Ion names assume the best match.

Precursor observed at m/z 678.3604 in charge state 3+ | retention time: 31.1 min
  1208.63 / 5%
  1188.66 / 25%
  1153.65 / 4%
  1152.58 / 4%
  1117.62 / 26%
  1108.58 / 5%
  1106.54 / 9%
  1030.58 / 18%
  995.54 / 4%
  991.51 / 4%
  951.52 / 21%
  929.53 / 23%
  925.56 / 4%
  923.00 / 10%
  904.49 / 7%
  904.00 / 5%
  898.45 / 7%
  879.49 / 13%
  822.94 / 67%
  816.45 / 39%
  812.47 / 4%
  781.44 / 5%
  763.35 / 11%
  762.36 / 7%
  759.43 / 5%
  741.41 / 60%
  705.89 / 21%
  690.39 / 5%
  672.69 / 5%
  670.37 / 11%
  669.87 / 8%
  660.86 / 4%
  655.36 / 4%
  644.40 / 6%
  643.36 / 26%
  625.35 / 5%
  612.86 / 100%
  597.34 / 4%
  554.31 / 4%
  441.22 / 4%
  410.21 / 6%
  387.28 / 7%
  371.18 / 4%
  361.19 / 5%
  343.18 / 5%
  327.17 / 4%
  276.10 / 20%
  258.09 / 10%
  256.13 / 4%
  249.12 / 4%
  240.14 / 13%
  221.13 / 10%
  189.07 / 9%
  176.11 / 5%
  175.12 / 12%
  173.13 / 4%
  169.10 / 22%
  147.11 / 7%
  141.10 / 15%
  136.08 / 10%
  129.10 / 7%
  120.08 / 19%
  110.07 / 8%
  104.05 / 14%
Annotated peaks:
| m/z | ion |
|---|---|
| 175.12 | y(1) |
| 387.28 | y(3) |
| 612.86 | y(10)++ |
| 670.37 | y(11)++ |
| 705.89 | y(12)++ |
| 741.41 | y(13)++ |
| 822.94 | y(14)++ |
| 879.49 | y(15)++ |
| 923.00 | y(16)++ |
| 951.52 | y(17)++ |
| 189.07 | b(2) |
| 276.10 | b(3) |
| 258.09 | b(3)-H2O |
| 371.18 | b(4)-H2O |
| 104.05 | immonium M |
| 136.08 | immonium Y |
Best candidate: MGSLYAADPLELNRDLVR (99%)
Modified residues: none
Error: +8.9 ppm
Bond coverage: 10 of 17
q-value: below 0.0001
Protein match: Cyclic pyranopterin phosphate synthase (DEACI_0403, A0A8S0XAG3)
Organism: Acididesulfobacillus acetoxydans
Measured neutral mass: 2032.059 Da
Likely also present: APASTIGDLAEALK [z=2] - y(1) 147.11, b(2) 169.10, b(3) 240.14, b(4) 327.17, y(6) 644.40, y(7) 759.43, y(8) 816.45, y(9) 929.53, y(10) 1030.58, y(11) 1117.62, y(12) 1188.66

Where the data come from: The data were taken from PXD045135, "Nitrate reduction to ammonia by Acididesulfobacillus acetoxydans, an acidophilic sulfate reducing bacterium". The sample originates from Acididesulfobacillus acetoxydans. The sample: strain: DSM 29876; material: cells; medium: anoxic basal medium with glycerol and yeast extract; time: mid-exponential phase; treatment: nitrate as electron acceptor (20 mM nitrate). Enzyme used for proteolysis: trypsin. Precursors were fragmented using HCD; instrument: Orbitrap Exploris 480.